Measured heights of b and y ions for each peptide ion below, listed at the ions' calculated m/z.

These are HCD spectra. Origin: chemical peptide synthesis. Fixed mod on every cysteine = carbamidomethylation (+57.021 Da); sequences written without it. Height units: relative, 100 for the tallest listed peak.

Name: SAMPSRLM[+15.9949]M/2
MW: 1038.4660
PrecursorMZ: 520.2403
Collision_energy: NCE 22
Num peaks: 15
150.0583 23 y1+
159.0764 9 b2+
290.1169 14 b3+
297.0937 2 y2+
375.6855 52 y6++
387.1697 1 b4+
410.1778 1 y3+
441.2057 47 y7++
476.7243 1 y8++
566.2789 1 y4+
630.3028 2 b6+
653.3109 3 y5+
743.3868 3 b7+
750.3637 100 y6+
881.4042 9 y7+

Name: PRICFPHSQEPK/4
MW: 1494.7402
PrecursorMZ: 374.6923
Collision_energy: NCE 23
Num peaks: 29
127.5842 1 b2++
147.1128 5 y1+
187.1077 7 y3++
244.1656 28 y2+
254.1611 6 b2+
294.6530 4 y5++
303.4902 12 b7+++
332.5009 3 b8+++
337.6758 4 b5++
363.1825 6 y6++
373.2082 2 y3+
375.1870 100 b9+++
386.2021 3 b6++
411.7089 14 y7++
414.8694 2 y10+++
418.2012 8 b10+++
454.7316 6 b7++
466.9031 10 y11+++
485.2431 5 y8++
498.2476 4 b8++
501.2667 2 y4+
562.2769 17 b9++
565.2584 3 y9++
588.2988 10 y5+
621.8004 1 y10++
626.7982 8 b10++
674.3443 6 b5+
725.3577 1 y6+
822.4105 1 y7+

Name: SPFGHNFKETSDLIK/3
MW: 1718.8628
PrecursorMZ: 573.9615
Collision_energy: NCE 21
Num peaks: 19
147.1128 17 y1+
185.0921 19 b2+
187.1441 2 y3++
260.1969 4 y2+
332.1605 8 b3+
373.2809 11 y3+
458.2272 13 b8++
467.2662 4 y8++
522.7485 10 b9++
597.8219 3 y10++
666.3513 12 y11++
674.3018 20 b12++
676.3876 10 y6+
694.8621 47 y12++
730.8439 22 b13++
768.3963 100 y13++
787.3859 20 b14++
805.4302 15 y7+
816.9227 3 y14++

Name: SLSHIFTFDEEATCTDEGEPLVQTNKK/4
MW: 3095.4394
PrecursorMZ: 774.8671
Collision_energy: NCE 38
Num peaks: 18
147.1128 71 y1+
201.1234 48 b2+
275.2078 21 y2+
389.2507 19 y3+
425.2143 100 b4+
464.2847 37 y8++
490.2984 42 y4+
538.2984 90 b5+
618.3569 50 y5+
685.3668 38 b6+
717.4254 56 y6+
786.4145 28 b7+
830.5094 19 y7+
927.5622 87 y8+
933.4828 23 b8+
1048.5098 33 b9+
1113.6262 21 y10+
1177.5524 16 b10+

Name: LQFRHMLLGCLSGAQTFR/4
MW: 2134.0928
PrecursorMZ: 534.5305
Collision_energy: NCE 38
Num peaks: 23
175.1190 69 y1+
242.1499 17 b2+
322.1874 21 y2+
341.6928 13 b5++
407.2130 64 b6++
423.2350 65 y3+
463.7551 92 b7++
520.2971 40 b8++
545.3195 11 b4+
548.8079 51 b9++
551.2936 70 y4+
605.3058 9 y11++
605.3115 9 b16+++
622.3307 30 y5+
628.8232 29 b10++
679.3522 100 y6+
682.3784 45 b5+
685.3652 5 b11++
766.3842 56 y7+
813.4188 31 b6+
926.5029 26 b7+
1039.5869 10 b8+
1096.6084 25 b9+

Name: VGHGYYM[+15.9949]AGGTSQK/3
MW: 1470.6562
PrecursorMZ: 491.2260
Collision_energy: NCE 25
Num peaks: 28
147.1128 5 y1+
157.0972 1 b2+
232.1292 1 y4++
260.6399 1 y5++
275.1714 3 y2+
289.1506 2 y6++
294.1561 3 b3+
324.6692 9 y7++
339.1557 5 b6++
351.1775 2 b4+
362.2034 8 y3+
398.1869 12 y8++
412.6734 59 b7++
448.1920 19 b8++
463.2511 7 y4+
476.7027 8 b9++
479.7186 4 y9++
505.2134 2 b10++
514.2408 7 b5+
520.2725 36 y5+
555.7373 1 b11++
577.2940 100 y6+
648.3311 99 y7+
677.3042 38 b6+
686.8011 3 y13++
795.3665 4 y8+
824.3396 14 b7+
895.3767 5 b8+

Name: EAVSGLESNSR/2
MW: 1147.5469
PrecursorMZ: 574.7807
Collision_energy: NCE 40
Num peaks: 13
175.1190 96 y1+
201.0870 62 b2+
262.1510 6 y2+
376.1939 6 y3+
387.1874 6 b4+
444.2089 8 b5+
463.2259 44 y4+
592.2686 51 y5+
705.3526 18 y6+
762.3741 41 y7+
849.4061 100 y8+
948.4745 16 y9+
974.4425 7 b10+